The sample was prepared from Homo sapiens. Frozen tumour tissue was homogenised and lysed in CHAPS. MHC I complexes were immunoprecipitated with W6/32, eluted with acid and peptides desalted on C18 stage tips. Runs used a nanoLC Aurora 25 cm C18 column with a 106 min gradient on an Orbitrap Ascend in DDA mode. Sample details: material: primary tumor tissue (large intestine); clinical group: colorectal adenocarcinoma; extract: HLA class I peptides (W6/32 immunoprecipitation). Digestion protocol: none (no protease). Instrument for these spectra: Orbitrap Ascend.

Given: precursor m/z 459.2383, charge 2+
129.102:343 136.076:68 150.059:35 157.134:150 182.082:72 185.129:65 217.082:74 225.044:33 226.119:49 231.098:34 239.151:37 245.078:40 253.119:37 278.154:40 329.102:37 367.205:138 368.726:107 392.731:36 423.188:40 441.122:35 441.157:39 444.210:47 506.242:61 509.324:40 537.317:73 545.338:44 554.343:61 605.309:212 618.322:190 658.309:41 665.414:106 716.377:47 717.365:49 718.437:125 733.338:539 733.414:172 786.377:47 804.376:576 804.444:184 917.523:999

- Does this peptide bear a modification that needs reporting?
  No modifications to list.

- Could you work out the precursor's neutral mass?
  With 1.00728 as the proton mass, (m/z − 1.00728) × 2 = 916.462 Da.

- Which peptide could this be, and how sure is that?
  IADDRQSL
Estimated confidence: probable, 95%

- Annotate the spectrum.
  157.134,a(2)
185.129,b(2)
618.322,y(5)
786.377,b(7)
804.376,y(7)